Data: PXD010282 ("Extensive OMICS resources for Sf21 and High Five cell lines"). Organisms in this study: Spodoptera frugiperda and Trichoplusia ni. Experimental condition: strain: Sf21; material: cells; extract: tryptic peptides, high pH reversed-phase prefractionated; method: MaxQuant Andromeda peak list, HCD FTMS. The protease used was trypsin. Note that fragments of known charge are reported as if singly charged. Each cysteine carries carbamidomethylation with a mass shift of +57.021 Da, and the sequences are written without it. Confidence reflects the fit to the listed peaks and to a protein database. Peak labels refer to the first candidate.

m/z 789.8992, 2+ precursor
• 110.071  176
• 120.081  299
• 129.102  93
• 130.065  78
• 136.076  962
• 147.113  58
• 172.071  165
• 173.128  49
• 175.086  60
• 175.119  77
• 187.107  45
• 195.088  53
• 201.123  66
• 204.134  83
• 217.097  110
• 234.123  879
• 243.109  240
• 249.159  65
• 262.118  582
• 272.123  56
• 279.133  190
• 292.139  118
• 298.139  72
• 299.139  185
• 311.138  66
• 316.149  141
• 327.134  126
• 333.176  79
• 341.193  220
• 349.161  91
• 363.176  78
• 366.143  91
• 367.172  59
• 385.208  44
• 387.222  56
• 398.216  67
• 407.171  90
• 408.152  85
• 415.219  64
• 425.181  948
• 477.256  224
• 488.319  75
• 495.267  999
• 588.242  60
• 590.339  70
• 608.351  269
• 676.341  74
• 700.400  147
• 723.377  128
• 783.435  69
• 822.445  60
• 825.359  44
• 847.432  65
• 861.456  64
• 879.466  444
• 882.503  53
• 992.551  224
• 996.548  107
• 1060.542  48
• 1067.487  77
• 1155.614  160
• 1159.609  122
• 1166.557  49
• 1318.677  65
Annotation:
ion	m/z
immonium Y	136.076
b3	243.109
b2	172.071
y6	700.400
y10-CH4SO	1159.609
y9-CH4SO	996.548
y1	175.119
y4	488.319
y7-CH4SO	783.435
y11-H2O	1318.677
y7	847.432
y7-H2O(2+)	415.219
y8-CH4SO	882.503
y9	1060.542
Peptide: GNALYNVM(+15.99)PDIISR - firm
Molecular formula: C68H111N19O22S; Calculated mass: 1577.7872 Da; Cleavages seen: 7 of 13; Measured neutral mass: 1577.784 Da